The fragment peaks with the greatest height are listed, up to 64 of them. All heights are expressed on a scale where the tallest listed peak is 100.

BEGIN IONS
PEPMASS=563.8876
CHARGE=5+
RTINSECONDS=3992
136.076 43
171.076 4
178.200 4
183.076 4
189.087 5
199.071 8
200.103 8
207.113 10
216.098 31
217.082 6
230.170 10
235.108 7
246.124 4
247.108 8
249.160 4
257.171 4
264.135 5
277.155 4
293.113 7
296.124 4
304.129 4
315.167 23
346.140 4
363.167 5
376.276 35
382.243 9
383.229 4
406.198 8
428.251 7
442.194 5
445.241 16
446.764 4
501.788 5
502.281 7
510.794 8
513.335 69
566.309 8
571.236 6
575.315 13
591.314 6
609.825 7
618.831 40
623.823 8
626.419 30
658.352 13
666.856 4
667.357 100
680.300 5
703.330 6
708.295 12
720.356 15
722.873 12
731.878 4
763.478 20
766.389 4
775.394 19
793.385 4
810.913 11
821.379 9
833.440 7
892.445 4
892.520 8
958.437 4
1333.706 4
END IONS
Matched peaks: immonium Y at 136.076; int SE-CO at 189.087; b2-NH3 at 199.071; int AQ at 200.103; int YA-CO at 207.113; b2 at 216.098; int SE at 217.082; whole tag at 230.170; int YA at 235.108; int LY-CO at 249.160; y2^2+ at 257.171; int LY at 277.155; int YE at 293.113; b3 at 315.167; int AQY at 363.167; y1 at 376.276; y4^2+ at 382.243; int LYE at 406.198; b4 at 428.251; int PSEQ at 442.194; y9^3+ at 445.241; y5^2+ at 446.764; y6-H2O^2+ at 501.788; y6-NH3^2+ at 502.281; y6^2+ at 510.794; y2 at 513.335; y7-H2O^2+ at 566.309; int PSEQE at 571.236; y7^2+ at 575.315; b5 at 591.314; y8-H2O^2+ at 609.825; y8^2+ at 618.831; y3 at 626.419; y9-H2O^2+ at 658.352; y9^2+ at 667.357; b6-NH3 at 703.330; int PSEQEH at 708.295; b6 at 720.356; y10-H2O^2+ at 722.873; y10^2+ at 731.878; y4 at 763.478; y11-H2O^2+ at 766.389; y11^2+ at 775.394; y12^2+ at 810.913; b7 at 833.440; y13^2+ at 892.445; y5 at 892.520; y9 at 1333.706
Sequence: TNVLYELAQYASEPSEQEHLHK[+229.1629] (confidence 0.99)
Mods: a TMT 6/10/11-plex tag on K22 | Formula: C122[13C]4H192N31[15N]O41 | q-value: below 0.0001 | Organism: Mus musculus

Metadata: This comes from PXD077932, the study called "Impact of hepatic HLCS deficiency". The origin of the sample is Mus musculus. Sample conditions: run type: fraction series; material: liver; genotype: Hlcs floxed; time: 24 h fasted; tmt mix: eGFP-injected control and iCre-injected Hlcs liver knockout; fraction: 15. Digestion of the proteins employed trypsin. Note that the data were acquired on Orbitrap Fusion Lumos with HCD fragmentation.